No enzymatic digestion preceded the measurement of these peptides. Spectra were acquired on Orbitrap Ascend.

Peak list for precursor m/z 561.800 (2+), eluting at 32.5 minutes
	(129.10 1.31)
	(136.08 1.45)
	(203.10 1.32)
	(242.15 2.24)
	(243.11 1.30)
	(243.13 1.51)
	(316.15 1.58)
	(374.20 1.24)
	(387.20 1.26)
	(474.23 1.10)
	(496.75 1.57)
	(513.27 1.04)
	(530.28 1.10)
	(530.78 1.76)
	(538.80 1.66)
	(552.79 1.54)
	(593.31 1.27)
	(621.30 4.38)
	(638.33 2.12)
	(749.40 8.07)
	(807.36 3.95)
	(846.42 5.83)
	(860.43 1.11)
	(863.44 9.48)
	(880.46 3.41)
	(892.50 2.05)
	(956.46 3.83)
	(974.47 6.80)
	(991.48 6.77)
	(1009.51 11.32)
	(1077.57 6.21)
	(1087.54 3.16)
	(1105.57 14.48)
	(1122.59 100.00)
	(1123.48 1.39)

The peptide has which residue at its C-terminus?
Leucine or isoleucine, L/I.

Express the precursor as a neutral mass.
Computed: 1121.585 Da. Method: (m/z − 1.00728) × 2.

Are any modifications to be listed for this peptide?
None.

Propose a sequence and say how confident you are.
TERSFKNQI
Estimated probability: 99%

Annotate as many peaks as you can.
374.20 -> y(3)+, 892.50 -> y(7)+, 387.20 -> b(3)+, 474.23 -> b(4)+, 621.30 -> b(5)+, 749.40 -> b(6)+, 863.44 -> b(7)+, 991.48 -> b(8)+, 242.15 -> y(2)-H2O+, 243.13 -> y(2)-NH3+, 846.42 -> b(7)-NH3+, 974.47 -> b(8)-NH3+, 203.10 -> a(2)+, 593.31 -> a(5)+, 552.79 -> precursor-H2O++, 1122.59 -> precursor+

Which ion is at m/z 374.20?
m/z 374.20 represents y(3)+, namely the last 3 residues (NQI), charge 1+.